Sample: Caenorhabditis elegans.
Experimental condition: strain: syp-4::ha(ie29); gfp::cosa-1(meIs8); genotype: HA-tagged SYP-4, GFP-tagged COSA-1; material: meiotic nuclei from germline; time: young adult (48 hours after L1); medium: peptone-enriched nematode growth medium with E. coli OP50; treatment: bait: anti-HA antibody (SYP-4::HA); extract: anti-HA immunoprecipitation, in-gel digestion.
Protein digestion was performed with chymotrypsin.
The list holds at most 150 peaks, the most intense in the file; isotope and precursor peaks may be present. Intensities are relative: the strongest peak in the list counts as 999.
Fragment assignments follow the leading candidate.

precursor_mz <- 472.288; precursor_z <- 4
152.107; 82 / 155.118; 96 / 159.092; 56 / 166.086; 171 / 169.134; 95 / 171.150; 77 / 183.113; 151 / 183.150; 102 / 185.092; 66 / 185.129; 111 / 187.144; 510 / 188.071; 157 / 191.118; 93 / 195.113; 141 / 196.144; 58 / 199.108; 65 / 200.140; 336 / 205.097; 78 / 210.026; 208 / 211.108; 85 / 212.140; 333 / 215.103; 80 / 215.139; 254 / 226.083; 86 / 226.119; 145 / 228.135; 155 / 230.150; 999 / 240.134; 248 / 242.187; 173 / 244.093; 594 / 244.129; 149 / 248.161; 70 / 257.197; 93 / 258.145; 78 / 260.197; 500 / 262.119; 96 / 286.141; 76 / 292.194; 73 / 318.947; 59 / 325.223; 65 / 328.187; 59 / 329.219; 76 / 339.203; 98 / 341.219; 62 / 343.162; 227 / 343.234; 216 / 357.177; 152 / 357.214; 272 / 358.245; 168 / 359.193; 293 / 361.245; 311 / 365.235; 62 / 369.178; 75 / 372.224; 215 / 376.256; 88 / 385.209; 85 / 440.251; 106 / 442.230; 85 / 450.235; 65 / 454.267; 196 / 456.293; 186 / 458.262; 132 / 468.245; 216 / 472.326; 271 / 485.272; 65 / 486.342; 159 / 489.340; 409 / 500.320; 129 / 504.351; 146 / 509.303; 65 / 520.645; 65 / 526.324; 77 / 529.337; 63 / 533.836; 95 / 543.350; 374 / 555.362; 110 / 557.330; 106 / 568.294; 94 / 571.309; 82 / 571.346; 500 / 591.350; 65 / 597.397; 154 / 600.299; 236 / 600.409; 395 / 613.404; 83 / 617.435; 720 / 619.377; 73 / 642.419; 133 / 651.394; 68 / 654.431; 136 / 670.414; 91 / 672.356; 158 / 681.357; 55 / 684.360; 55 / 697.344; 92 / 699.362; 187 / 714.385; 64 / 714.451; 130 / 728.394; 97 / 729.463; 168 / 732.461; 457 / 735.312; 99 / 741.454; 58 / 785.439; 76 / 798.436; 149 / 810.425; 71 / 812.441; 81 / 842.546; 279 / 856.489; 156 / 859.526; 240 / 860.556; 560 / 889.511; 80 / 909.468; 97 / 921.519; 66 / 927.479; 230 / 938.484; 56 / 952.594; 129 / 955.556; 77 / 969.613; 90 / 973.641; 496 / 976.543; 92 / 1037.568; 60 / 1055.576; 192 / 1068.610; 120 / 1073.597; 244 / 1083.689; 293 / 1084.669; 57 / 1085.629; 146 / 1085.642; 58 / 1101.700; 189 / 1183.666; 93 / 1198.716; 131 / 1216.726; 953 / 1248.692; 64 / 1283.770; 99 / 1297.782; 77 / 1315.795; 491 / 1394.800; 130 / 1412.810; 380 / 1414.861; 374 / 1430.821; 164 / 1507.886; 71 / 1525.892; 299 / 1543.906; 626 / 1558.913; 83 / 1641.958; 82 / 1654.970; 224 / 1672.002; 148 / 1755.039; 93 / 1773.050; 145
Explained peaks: 260.197 y2, 361.245 y3, 489.340 y4, 617.435 y5, 732.461 y6, 860.556 y7, 973.641 y8, 1101.700 y9, 1216.726 y10, 1315.795 y11, 1414.861 y12, 1543.906 y13, 1672.002 y14, 1773.050 y15, 215.139 b2, 343.234 b3, 571.346 b5, 670.414 b6, 785.439 b7, 1525.892 b13, 509.303 b13³⁺, 1755.039 b15, 242.187 y2-H2O, 600.409 y5-NH3, 714.451 y6-H2O, 842.546 y7-H2O, 1083.689 y9-H2O, 1084.669 y9-NH3, 1198.716 y10-H2O, 1297.782 y11-H2O, 1654.970 y14-NH3, 454.267 b4-H2O, 1507.886 b13-H2O, 187.144 a2, 543.350 a5, 642.419 a6, 212.140 internal TK-H2O, 215.103 internal VD, 230.150 internal TK, 240.134 internal KE-H2O, 244.093 internal DQ, 244.129 internal KD, 257.197 internal KK, 258.145 internal KE, 328.187 internal EVV, 339.203 internal KEV-H2O, 343.162 internal VDQ, 357.177 internal DQL, 357.214 internal KEV, 358.245 internal KKT, 359.193 internal TKE, 372.224 internal KDK, 442.230 internal VVDQ, 458.262 internal TKEV, 485.272 internal DQLK, 486.342 internal KKTK, 500.320 internal KDKK
Proposed peptides:
1. LTKEVVDQLKDKKTKL | 99%
Modified residues: none | Chemical formula: C84H152N22O26 | Monoisotopic mass: 1885.1248 Da | Matched intensity: 60% | Protein match: Probable arginine kinase F46H5.3 (F46H5.3, Q10454) | Organism: Caenorhabditis elegans